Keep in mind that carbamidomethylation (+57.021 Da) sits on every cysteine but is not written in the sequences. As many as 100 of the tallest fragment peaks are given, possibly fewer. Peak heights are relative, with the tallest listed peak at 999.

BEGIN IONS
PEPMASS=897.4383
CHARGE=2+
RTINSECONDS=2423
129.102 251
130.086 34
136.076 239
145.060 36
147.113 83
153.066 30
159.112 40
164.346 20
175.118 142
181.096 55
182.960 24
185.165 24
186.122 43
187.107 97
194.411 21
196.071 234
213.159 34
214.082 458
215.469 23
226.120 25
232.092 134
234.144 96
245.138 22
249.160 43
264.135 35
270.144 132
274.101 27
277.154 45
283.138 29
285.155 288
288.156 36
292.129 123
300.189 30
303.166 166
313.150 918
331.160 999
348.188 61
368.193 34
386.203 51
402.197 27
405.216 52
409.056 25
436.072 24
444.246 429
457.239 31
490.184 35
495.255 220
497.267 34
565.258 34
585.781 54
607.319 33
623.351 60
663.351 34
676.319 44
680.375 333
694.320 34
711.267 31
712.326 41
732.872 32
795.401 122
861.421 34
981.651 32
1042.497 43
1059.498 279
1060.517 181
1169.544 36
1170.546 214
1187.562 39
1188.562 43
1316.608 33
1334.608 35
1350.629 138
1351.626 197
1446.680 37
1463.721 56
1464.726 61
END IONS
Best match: [Carbamyl]-TSVLYQYTDGKFNSK, probability 99%
Elemental formula: C80H120N20O27; Calculated mass: 1792.8632 Da; Precursor error: -0.6 ppm; Share of listed intensity explained: 77%; Backbone bonds with an ion: 13 of 14; From protein: Ras-related protein Rab-27A (RAB27A, P51159); Residues: 23-37; Taxon: Homo sapiens; Precursor neutral mass: 1792.862 Da
Annotated peaks: y1 at 147.113, y2 at 234.144, y3 at 348.188, y4 at 495.255, y5 at 623.351, y6 at 680.375, y7 at 795.401, y9 at 1059.498, y10 at 1187.562, y11 at 1350.629, y12 at 1463.721, b1 at 145.060, b2 at 232.092, b3 at 331.160, b4 at 444.246, b5 at 607.319, b12 at 1446.680, y1-H2O at 129.102, y1-NH3 at 130.086, y6-NH3 at 663.351, y9-NH3 at 1042.497, y10-H2O at 1169.544, y10-NH3 at 1170.546, y10-NH3++ at 585.781, b2-H2O at 214.082, b3-H2O at 313.150, a3 at 303.166, SV-CO internal at 159.112, VL-CO internal at 185.165, GK internal at 186.122, SV internal at 187.107, VL internal at 213.159, LY-CO internal at 249.160, YQ-CO internal at 264.135, TDG internal at 274.101, LY internal at 277.154, YQ internal at 292.129, SVL internal at 300.189, TDGK internal at 402.197, immonium Y at 136.076, y10 isotope at 1188.562, y11 isotope at 1351.626, y12 isotope at 1464.726

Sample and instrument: Sample: Homo sapiens. Recorded for this sample: material: lung tissue; clinical group: lung squamous cell carcinoma tumor; method: label-free LC-MS/MS, Q Exactive, basic reversed-phase fractionation; fraction: bRPLC fraction 11. Peptides were generated by digestion with trypsin. Precursor fragmentation: HCD.